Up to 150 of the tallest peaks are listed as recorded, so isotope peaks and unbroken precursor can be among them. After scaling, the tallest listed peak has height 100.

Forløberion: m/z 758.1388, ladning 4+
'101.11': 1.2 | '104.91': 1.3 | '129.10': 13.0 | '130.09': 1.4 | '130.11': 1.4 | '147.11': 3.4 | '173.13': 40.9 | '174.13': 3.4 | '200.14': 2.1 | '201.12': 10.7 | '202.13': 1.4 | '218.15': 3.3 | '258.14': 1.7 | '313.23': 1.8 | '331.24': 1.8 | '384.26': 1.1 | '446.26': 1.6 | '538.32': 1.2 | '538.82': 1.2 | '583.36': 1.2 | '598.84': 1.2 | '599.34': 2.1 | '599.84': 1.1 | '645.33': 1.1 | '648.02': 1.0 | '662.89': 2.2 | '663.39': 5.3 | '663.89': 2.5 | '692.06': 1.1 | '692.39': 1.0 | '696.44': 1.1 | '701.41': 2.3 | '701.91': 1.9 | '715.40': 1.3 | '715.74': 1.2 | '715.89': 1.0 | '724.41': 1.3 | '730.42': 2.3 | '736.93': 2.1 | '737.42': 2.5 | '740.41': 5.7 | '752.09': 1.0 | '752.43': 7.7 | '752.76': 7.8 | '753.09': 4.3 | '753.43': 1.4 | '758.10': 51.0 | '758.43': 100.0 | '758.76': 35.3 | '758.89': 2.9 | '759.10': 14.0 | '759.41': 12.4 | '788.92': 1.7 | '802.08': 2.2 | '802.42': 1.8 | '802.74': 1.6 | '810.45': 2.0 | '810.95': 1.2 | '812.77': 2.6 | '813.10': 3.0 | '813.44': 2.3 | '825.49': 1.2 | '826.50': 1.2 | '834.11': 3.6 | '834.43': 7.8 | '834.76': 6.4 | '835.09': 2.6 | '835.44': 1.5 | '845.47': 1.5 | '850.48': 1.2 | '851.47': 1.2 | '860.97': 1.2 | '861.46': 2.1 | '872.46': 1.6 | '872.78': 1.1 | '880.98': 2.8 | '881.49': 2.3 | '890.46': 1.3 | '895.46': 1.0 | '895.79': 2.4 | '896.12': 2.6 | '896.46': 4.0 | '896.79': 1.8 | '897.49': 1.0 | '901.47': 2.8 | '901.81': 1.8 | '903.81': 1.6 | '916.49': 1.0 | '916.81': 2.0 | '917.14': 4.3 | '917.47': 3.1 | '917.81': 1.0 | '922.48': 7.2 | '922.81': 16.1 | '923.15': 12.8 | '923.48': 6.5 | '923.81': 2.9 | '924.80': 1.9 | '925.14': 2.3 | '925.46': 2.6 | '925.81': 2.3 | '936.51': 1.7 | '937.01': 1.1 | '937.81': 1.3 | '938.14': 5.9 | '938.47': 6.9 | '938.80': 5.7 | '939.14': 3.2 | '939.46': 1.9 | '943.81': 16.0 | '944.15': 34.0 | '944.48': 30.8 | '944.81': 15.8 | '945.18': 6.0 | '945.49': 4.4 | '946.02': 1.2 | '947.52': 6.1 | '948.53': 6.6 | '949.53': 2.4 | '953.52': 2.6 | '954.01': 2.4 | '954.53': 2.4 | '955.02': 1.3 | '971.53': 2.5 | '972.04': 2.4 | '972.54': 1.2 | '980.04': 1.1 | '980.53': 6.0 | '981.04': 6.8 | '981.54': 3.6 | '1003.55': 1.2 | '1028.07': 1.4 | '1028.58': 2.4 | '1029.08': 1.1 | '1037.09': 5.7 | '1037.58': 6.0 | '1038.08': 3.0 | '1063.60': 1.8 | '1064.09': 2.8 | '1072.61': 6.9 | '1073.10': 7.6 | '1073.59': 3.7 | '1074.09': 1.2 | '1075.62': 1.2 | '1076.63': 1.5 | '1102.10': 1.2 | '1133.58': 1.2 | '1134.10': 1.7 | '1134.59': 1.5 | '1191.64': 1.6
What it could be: {"SLGSANPHNM(ox)VNATM(ox)AGLTSLKRAEEVAK": "high, 99%"}
Elemental formula: C125H213N39O44S2 | Bond coverage: 13 of 28 | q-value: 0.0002 | Source protein: Small ribosomal subunit protein uS5 (rpsE, A0A8S0W1Z3) | Residues: 127-155 | Taxon: Acididesulfobacillus acetoxydans
Labelled peaks:
a2 173.13
y27 3+ M+1 944.15
y27 3+ M+2 944.48
y27 3+ 943.81
y27 3+ M+3 944.81
y1-H2O 129.10
b2 201.12
y23 3+ M+1 834.43
b27 3+ M+1 938.47
y23 3+ M+2 834.76
b27 3+ 938.14
b27 3+ M+2 938.80
y25 3+ M+2 896.46
y23 3+ 834.11
y1 147.11
a2 M+1 174.13
y2 218.15
b27 3+ M+3 939.14
y25 3+ M+1 896.12
y23 3+ M+3 835.09
y18 2+ 953.52
y26 3+ M+2 925.46
y14 2+ M+1 737.42
y25 3+ 895.79
y18 2+ M+1 954.01
y13 2+ 701.41
y26 3+ M+3 925.81
y26 3+ M+1 925.14
y14 2+ 736.93
y15 2+ 810.45
y26 3+ 924.80
y13 2+ M+1 701.91
y25 3+ M+3 896.79
b3 258.14
y4 446.26
y1-H2O M+1 130.11
y1-NH3 130.09
b2 M+1 202.13
y15 2+ M+1 810.95
imm(K) 101.11
y16 2+ 860.97
y21 2+ 1133.58
Looks chimeric with: KAIAQAIEQKDKPYLQDLAK/3 at m/z 757.77, with b2 200.14, b3 313.23, y3 331.24, b4 384.26, b6 583.36, b7 696.44, b8 825.49, y8 947.52, y9 1075.62

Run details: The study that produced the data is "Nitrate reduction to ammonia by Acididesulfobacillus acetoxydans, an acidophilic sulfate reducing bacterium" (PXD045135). The sample was sourced from Acididesulfobacillus acetoxydans. The sample: strain: DSM 29876; material: cells; medium: anoxic basal medium with glycerol and yeast extract; time: mid-exponential phase; treatment: sulfate as electron acceptor (20 mM sulfate). Digestion: trypsin. Instrument = Orbitrap Exploris 480; fragmentation = HCD.